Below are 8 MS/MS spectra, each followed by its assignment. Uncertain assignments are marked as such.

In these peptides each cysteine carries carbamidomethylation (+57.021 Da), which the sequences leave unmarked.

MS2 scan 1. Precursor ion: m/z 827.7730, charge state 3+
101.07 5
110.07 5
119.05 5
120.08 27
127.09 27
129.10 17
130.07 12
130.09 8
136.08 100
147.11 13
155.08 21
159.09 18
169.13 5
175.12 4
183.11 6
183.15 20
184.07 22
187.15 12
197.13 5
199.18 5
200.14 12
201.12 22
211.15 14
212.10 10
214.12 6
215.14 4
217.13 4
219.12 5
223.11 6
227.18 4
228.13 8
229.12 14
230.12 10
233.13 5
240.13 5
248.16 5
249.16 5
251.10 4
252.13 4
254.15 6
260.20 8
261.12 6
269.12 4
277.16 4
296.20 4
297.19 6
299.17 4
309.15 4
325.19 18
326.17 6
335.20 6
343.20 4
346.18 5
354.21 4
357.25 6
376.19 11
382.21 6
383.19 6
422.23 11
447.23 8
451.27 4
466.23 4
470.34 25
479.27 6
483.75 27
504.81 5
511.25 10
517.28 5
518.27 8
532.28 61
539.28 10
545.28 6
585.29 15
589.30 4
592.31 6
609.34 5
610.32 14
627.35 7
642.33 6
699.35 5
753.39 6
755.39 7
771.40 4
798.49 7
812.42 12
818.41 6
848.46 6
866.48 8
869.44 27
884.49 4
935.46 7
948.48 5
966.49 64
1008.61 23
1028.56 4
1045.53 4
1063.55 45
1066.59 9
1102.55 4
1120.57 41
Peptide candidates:
#1 AGTLANVGSILSYLGPPGGGLYSSTK as its M+1 isotope 99%
Elemental formula: C111H178N28O36
Share of listed intensity explained: 68%
Backbone bonds with an ion: 16 of 25
Protein match: 3-oxoacyl-(Acyl-carrier-protein) reductase (NCU04592, Q1K625)
Annotation:
- 101.07: a2
- 127.09: internal-GP-CO
- 129.10: y1-H2O
- 130.09: y1-NH3
- 136.08: Imm-Y
- 147.11: y1
- 155.08: internal-GP
- 159.09: y3-H2O²⁺
- 183.11: internal-SI-H2O
- 187.15: internal-TL-CO
- 197.13: internal-TL-H2O
- 199.18: internal-IL-CO
- 201.12: internal-SI
- 212.10: b3-H2O
- 214.12: internal-NV
- 215.14: internal-TL
- 223.11: internal-SY-CO
- 227.18: internal-IL
- 228.13: internal-GGL
- 230.12: b3
- 248.16: y2
- 249.16: internal-YL-CO
- 251.10: internal-SY
- 252.13: internal-GPP
- 269.12: internal-PGGG
- 277.16: internal-YL
- 299.17: internal-LAN
- 309.15: internal-GPPG
- 325.19: b4-H2O
- 335.20: y3
- 343.20: b4
- 382.21: internal-PGGGL
- 422.23: y4
- 479.27: internal-PPGGGL
- 483.75: y10²⁺
- 511.25: b6-NH3
- 532.28: y11²⁺
- 545.28: internal-PGGGLY
- 585.29: y5
- 609.34: b7-H2O
- 610.32: b7-NH3
- 627.35: b7
- 753.39: b9-H2O
- 755.39: y7
- 771.40: b9
- 812.42: y8
- 866.48: b10-H2O
- 869.44: y9
- 884.49: b10
- 948.48: y10-H2O
- 966.49: y10
- 1045.53: y11-H2O
- 1063.55: y11
- 1066.59: b12-H2O
- 1102.55: y12-H2O
- 1120.57: y12

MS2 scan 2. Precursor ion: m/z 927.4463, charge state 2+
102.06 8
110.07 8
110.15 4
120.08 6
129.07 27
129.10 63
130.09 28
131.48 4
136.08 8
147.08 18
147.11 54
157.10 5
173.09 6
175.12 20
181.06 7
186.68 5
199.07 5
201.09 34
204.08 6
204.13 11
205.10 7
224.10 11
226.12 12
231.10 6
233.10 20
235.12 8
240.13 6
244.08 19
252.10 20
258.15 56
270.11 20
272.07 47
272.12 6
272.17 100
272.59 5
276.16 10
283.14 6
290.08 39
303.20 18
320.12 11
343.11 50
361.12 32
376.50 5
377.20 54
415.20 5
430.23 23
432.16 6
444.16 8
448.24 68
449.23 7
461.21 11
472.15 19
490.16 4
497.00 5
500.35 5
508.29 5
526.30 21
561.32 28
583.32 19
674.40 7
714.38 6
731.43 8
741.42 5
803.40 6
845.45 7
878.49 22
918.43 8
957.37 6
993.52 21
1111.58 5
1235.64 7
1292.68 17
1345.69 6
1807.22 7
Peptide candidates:
#1 ECAEAGNKDFGLIATEK as its M+1 isotope 99%
Elemental formula: C78H125N21O29S
Share of listed intensity explained: 62%
Backbone bonds with an ion: 13 of 16
Protein match: Nitrite reductase [NAD(P)H] (nit-6, P38681)
Annotation:
- 102.06: a1
- 120.08: Imm-F
- 129.07: internal-AG
- 129.10: y1-H2O
- 130.09: y1-NH3
- 147.11: y1
- 173.09: internal-AT
- 201.09: internal-AE
- 231.10: internal-TE
- 258.15: y2-H2O
- 272.07: b2-H2O
- 272.12: internal-AEA
- 276.16: y2
- 290.08: b2
- 320.12: internal-DFG
- 343.11: b3-H2O
- 361.12: b3
- 377.20: y3
- 430.23: y4-H2O
- 432.16: internal-CAEA
- 448.24: y4
- 472.15: b4-H2O
- 490.16: b4
- 561.32: y5
- 674.40: y6
- 731.43: y7
- 878.49: y8
- 918.43: p-NH3²⁺
- 957.37: b9-H2O
- 993.52: y9
- 1292.68: y12
- 1345.69: y13-H2O

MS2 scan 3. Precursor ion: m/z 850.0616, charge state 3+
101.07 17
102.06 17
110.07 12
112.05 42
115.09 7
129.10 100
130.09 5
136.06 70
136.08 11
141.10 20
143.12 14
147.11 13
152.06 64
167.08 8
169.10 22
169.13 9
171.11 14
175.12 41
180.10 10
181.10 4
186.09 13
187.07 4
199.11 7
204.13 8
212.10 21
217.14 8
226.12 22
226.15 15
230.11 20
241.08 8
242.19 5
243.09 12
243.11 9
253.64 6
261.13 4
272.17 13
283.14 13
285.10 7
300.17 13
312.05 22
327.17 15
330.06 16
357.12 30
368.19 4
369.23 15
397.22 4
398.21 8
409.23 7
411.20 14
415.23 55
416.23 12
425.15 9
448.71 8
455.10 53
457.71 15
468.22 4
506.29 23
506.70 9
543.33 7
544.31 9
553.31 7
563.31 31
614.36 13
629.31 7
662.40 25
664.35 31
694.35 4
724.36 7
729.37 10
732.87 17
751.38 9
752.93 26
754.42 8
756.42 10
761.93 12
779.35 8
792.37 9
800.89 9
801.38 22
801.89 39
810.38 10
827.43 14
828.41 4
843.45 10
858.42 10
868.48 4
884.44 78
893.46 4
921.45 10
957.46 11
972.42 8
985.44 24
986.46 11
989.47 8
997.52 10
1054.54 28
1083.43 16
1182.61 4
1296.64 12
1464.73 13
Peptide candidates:
#1 SRT[Phospho]PM[Oxidation]TGQGAPAGGQGIGYTGPPHR as its M+1 isotope 60%
#2 S[Phospho]RTPM[Oxidation]TGQGAPAGGQGIGYTGPPHR as its M+1 isotope 35%
Protein match: RNP domain-containing protein (NCU02404, V5ILJ4)
Annotation, assuming the first:
- 101.07: Imm-Q
- 110.07: Imm-H
- 136.08: Imm-Y
- 175.12: y1
- 186.09: internal-AGG
- 226.12: internal-GAP
- 243.11: internal-GQG
- 253.64: y4²⁺
- 283.14: internal-PAGG
- 327.17: b3-H3PO4
- 409.23: y3
- 411.20: internal-PAGGQ
- 457.71: b9-H3PO4²⁺
- 468.22: internal-PAGGQG
- 506.29: y4
- 506.70: b9²⁺
- 563.31: y5
- 664.35: y6
- 724.36: y15-NH3²⁺
- 732.87: y15²⁺
- 827.43: y7
- 884.44: y8
- 985.44: b10-H3PO4
- 997.52: y9
- 1054.54: y10
- 1083.43: b10
- 1182.61: y11
- 1296.64: y13
- 1464.73: y15

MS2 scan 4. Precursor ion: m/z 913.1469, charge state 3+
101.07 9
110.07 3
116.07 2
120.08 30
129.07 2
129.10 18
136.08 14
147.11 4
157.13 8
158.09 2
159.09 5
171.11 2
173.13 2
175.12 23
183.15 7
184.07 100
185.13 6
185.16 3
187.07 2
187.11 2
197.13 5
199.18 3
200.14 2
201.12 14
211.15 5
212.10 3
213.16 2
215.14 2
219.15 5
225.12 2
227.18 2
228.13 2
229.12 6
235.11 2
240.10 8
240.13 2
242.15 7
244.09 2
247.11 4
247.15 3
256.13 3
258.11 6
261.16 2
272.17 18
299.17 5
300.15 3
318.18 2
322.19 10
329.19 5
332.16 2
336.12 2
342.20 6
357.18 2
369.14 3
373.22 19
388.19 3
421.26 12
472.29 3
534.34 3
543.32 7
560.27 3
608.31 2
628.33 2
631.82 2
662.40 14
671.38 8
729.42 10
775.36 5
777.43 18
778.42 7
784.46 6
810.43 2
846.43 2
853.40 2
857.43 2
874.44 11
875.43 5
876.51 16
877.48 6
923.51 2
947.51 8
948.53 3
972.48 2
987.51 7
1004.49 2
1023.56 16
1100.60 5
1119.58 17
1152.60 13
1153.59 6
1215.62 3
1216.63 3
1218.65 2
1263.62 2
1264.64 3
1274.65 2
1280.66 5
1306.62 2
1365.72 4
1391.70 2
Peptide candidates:
#1 KLGAEEM[Oxidation]VILDLQQEFVDQIVFR as its M+1 isotope 99%
Elemental formula: C123H198N30O38S
Share of listed intensity explained: 40%
Backbone bonds with an ion: 17 of 22
Protein match: Argininosuccinate synthase (arg-1, V5IPG7)
Annotation:
- 101.07: Imm-Q
- 120.08: Imm-F
- 158.09: y1-NH3
- 175.12: y1
- 240.10: internal-GAE-H2O
- 242.15: internal-LGA
- 258.11: internal-GAE
- 322.19: y2
- 342.20: internal-ILD
- 357.18: internal-DLQ
- 388.19: b7²⁺
- 421.26: y3
- 534.34: y4
- 608.31: b11²⁺
- 628.33: b6
- 631.82: y10-H2O²⁺
- 662.40: y5
- 775.36: b7
- 777.43: y6
- 846.43: a8
- 857.43: b15²⁺
- 874.44: b8
- 876.51: y7
- 923.51: b9-CH4SO
- 987.51: b9
- 1023.56: y8
- 1100.60: b10
- 1119.58: y18²⁺
- 1152.60: y9
- 1215.62: b11
- 1216.63: b11 M+1
- 1263.62: y10-NH3
- 1280.66: y10
- 1391.70: y11-NH3

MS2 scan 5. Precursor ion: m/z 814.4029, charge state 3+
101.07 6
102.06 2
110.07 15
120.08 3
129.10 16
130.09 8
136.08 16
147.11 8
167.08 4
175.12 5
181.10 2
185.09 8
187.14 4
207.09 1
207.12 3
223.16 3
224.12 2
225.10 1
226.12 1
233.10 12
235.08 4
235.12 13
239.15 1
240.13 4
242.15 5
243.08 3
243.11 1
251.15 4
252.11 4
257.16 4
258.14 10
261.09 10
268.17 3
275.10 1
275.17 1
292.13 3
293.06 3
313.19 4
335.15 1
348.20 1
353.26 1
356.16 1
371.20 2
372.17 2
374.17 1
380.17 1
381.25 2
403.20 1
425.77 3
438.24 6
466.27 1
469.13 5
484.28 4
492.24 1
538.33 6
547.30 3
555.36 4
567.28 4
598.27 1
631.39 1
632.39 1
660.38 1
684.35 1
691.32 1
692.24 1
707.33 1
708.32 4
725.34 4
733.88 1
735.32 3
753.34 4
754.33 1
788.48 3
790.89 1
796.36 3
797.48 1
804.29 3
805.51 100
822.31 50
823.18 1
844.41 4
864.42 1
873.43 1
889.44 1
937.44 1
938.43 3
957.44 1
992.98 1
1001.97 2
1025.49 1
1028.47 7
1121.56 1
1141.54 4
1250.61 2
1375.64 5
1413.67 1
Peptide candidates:
#1 EMLQNHPSKPHLANFEEYQK as its M+1 isotope 99%
Elemental formula: C108H162N30O33S
Share of listed intensity explained: 37%
Backbone bonds with an ion: 11 of 19
Protein match: Acetyl-coenzyme A synthetase (acu-5, P16929)
Annotation:
- 101.07: Imm-Q
- 102.06: a1
- 110.07: Imm-H
- 120.08: Imm-F
- 129.10: y1-H2O
- 130.09: y1-NH3
- 136.08: Imm-Y
- 147.11: y1
- 233.10: a2
- 243.08: b2-H2O
- 257.16: y2-H2O
- 258.14: y2-NH3
- 261.09: b2
- 275.17: y2
- 313.19: internal-PSK
- 348.20: internal-PHL
- 356.16: b3-H2O
- 374.17: b3
- 380.17: internal-QNH
- 438.24: y3
- 547.30: internal-PSKPH
- 567.28: y4
- 598.27: b5-H2O
- 660.38: internal-PSKPHL
- 725.34: a6
- 733.88: b13-NH3²⁺
- 735.32: b6-H2O
- 753.34: b6
- 790.89: b14-NH3²⁺
- 844.41: y14²⁺
- 864.42: b15-NH3²⁺
- 937.44: b16²⁺
- 957.44: y7
- 992.98: b17-H2O²⁺
- 1001.97: b17²⁺
- 1025.49: y17-NH3²⁺
- 1028.47: y8
- 1141.54: y9
- 1375.64: y11

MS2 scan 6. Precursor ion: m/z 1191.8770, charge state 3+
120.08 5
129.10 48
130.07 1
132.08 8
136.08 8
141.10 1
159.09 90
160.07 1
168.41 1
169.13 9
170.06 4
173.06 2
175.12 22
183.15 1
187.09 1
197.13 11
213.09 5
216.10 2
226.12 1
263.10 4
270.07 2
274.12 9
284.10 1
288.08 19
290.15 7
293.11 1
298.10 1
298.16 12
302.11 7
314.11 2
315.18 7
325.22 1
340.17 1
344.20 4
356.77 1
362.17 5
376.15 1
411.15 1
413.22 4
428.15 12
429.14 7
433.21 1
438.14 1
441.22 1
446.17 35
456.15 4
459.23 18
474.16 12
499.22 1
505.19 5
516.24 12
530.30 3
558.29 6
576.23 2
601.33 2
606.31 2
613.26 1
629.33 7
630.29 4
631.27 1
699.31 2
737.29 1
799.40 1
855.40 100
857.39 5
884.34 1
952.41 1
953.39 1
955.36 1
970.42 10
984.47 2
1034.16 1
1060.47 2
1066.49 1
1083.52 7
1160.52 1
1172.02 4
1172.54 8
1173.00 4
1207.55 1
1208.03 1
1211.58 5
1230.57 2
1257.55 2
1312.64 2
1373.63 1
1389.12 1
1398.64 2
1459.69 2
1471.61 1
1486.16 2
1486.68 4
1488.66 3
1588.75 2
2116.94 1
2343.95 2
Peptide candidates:
#1 GDDWKPVFDVAPDYESYEFTKLDPQNPEDR as its M+1 isotope 99%
Elemental formula: C161H226N38O55
Share of listed intensity explained: 76%
Backbone bonds with an ion: 21 of 29
Protein match: Elongation factor 1-gamma (NCU03826, Q7S7R7)
Annotation:
- 120.08: Imm-F
- 136.08: Imm-Y
- 159.09: Imm-W
- 169.13: internal-PV-CO
- 173.06: b2
- 175.12: y1
- 197.13: internal-PV
- 213.09: internal-PD
- 226.12: internal-PQ
- 263.10: internal-FD
- 270.07: b3-H2O
- 274.12: internal-DW-CO
- 288.08: b3
- 290.15: y2
- 293.11: b5-NH3²⁺
- 302.11: internal-DW
- 315.18: internal-WK
- 325.22: internal-KPV
- 340.17: internal-PQN
- 344.20: internal-PVF
- 362.17: internal-VFD
- 376.15: internal-PDY
- 433.21: internal-FDVA
- 446.17: a4
- 456.15: b4-H2O
- 459.23: internal-PVFD
- 474.16: b4
- 499.22: y4-NH3
- 505.19: internal-PDYE
- 516.24: y4
- 558.29: internal-PVFDV
- 606.31: y10²⁺
- 613.26: y5-NH3
- 629.33: internal-PVFDVA
- 630.29: y5
- 699.31: b6
- 855.40: y7
- 952.41: y8-H2O
- 953.39: y8-NH3
- 970.42: y8
- 984.47: y16²⁺
- 1060.47: b9
- 1066.49: y9-NH3
- 1083.52: y9
- 1172.02: y19²⁺
- 1172.54: y29³⁺
- 1173.00: b20-NH3²⁺
- 1207.55: y20²⁺
- 1211.58: y10
- 1230.57: b11
- 1312.64: y11
- 1459.69: y12
- 1486.16: y25²⁺
- 1588.75: y13

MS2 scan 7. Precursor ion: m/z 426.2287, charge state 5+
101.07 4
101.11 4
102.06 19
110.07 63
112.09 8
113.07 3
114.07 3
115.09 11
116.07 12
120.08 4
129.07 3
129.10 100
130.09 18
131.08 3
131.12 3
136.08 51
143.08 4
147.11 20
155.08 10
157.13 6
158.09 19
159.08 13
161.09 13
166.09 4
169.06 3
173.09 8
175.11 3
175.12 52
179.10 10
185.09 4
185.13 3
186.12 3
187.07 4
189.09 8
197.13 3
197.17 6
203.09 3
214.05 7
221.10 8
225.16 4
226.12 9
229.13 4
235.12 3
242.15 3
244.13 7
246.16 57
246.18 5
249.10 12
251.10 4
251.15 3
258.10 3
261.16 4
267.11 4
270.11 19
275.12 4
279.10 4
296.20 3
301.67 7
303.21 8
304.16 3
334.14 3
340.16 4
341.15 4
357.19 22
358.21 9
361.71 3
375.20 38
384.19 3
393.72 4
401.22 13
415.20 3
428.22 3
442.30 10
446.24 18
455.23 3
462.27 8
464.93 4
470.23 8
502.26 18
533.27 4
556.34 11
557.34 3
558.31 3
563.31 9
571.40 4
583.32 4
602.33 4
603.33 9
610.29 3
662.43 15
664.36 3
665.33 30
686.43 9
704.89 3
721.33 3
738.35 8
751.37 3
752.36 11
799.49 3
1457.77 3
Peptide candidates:
#1 KLAIVHHPDKNPGDASAEAR as its M+1 isotope 80%
#2 KLAIVHHPDKN[Deamidated]PGDASAEAR 10%
Protein match: DNAJ domain-containing protein (NCU00170, Q7RXN8)
Annotation, assuming the first:
- 101.11: a1
- 102.06: Imm-E
- 110.07: Imm-H
- 112.09: Imm-R-NH3
- 158.09: y1-NH3
- 175.12: y1
- 179.10: y3-H2O²⁺
- 225.16: b2-NH3
- 229.13: y2-NH3
- 246.16: y2
- 270.11: internal-PGD
- 296.20: b3-NH3
- 341.15: internal-PGDA
- 357.19: y3-H2O
- 375.20: y3
- 428.22: y4-H2O
- 446.24: y4
- 455.23: internal-PDKN
- 533.27: y5
- 662.43: b6
- 799.49: b7

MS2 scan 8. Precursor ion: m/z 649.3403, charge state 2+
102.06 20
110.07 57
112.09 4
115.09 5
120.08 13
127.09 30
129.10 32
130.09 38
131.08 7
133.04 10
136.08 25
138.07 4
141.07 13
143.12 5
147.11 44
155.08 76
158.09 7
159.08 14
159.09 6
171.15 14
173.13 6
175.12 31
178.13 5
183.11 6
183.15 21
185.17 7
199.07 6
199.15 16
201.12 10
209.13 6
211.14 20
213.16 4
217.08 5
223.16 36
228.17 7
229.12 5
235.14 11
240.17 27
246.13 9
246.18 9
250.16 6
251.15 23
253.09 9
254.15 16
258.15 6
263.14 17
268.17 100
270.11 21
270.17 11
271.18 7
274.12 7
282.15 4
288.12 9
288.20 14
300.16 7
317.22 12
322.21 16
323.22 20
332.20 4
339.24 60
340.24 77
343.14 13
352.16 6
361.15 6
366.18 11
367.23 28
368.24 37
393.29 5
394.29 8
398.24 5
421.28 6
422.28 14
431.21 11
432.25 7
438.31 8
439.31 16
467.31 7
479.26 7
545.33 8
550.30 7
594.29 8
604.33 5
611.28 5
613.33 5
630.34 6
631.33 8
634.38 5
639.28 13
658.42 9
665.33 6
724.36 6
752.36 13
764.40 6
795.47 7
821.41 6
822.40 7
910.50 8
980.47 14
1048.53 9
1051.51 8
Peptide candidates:
#1 ASEVDHLIDAVK as its M+1 isotope 99%
Elemental formula: C56H93N15O20
Share of listed intensity explained: 28%
Backbone bonds with an ion: 11 of 11
Protein match: Glutamate decarboxylase (NCU06112, Q7S5H6)
Annotation:
- 102.06: Imm-E
- 110.07: Imm-H
- 129.10: y1-H2O
- 130.09: y1-NH3
- 131.08: a2
- 141.07: b2-H2O
- 147.11: y1
- 159.08: b2
- 228.17: y2-H2O
- 246.18: y2
- 270.11: b3-H2O
- 288.12: b3
- 300.16: internal-IDA
- 317.22: y3
- 352.16: internal-VDH
- 366.18: internal-DHL
- 398.24: y7²⁺
- 432.25: y4
- 479.26: internal-DHLI
- 545.33: y5
- 604.33: y11-H2O²⁺
- 611.28: a6
- 613.33: y11²⁺
- 639.28: b6
- 658.42: y6
- 752.36: b7
- 795.47: y7
- 910.50: y8
- 980.47: b9
- 1051.51: b10

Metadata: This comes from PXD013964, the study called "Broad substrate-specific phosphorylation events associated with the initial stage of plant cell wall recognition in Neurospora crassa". The biological source of the sample is Neurospora crassa. Protease used: trypsin. What were the spectra measured on? Q Exactive.